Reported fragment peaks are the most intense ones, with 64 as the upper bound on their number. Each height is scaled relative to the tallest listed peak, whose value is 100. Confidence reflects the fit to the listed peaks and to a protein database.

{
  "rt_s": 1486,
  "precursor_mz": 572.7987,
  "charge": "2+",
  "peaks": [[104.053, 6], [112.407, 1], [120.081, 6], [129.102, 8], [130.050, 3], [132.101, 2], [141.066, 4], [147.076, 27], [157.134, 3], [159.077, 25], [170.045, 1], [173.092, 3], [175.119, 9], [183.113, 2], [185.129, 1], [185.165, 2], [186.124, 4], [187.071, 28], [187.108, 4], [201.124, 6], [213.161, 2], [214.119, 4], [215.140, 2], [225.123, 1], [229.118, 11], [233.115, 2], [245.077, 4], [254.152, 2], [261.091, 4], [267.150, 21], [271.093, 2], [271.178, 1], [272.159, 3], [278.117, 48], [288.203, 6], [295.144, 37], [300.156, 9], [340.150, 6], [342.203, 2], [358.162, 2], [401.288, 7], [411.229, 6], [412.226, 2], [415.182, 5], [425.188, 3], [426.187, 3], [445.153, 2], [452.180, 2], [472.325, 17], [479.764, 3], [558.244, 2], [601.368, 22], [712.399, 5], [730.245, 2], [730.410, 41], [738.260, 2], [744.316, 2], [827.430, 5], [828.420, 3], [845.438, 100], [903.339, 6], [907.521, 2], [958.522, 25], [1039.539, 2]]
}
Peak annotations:
y1	175.119
y2	288.203
y3	401.288
y4	472.325
y5	601.368
y6	730.410
y7	845.438
y8	958.522
y8++	479.764
b2	187.071
b3	300.156
b4	415.182
y2-NH3	271.178
y6-H2O	712.399
y7-H2O	827.430
a2	159.077
a3	272.159
internal-AL-CO	157.134
internal-AL	185.129
internal-LD-CO	201.124
internal-LD	229.118
internal-DE	245.077
internal-LDE-H2O	340.150
internal-LDE	358.162
Peptide matches:
1) DALDEEALIR (99%)
Precursor error: +5.0 ppm | Backbone bonds with an ion: 8 of 9 | Precursor neutral mass: 1143.583 Da | Cleavage: one end was not made by the enzyme

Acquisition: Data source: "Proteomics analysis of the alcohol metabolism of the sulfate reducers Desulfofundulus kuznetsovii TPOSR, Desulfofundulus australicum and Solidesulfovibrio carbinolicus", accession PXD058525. Label-free proteomics of sulfate-reducing bacteria grown on different alcohols as electron donors, with lactate as a non-alcohol control, to identify the alcohol dehydrogenases and aldehyde oxidoreductases used. Desulfofundulus kuznetsovii TPOSR was grown on methanol, ethanol, propanediols, butanol, pentanol and heptanol, with and without cobalt and vitamin B12. Desulfofundulus australicum and Solidesulfovibrio carbinolicus were grown on methanol, ethanol and lactate, in biological triplicates. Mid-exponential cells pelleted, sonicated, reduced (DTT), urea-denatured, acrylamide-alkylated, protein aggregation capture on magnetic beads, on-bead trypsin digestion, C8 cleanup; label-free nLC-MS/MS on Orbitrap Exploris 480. The sample: organism: Desulfofundulus kuznetsovii; strain: TPOSR; material: cells; genotype: wild type; treatment: electron donor: lactate (control); dose: 20 mM; time: mid-exponential phase; setting: 55 °C. Peptides were generated by digestion with trypsin. Fragment spectra were generated by HCD and measured on Orbitrap Exploris 480.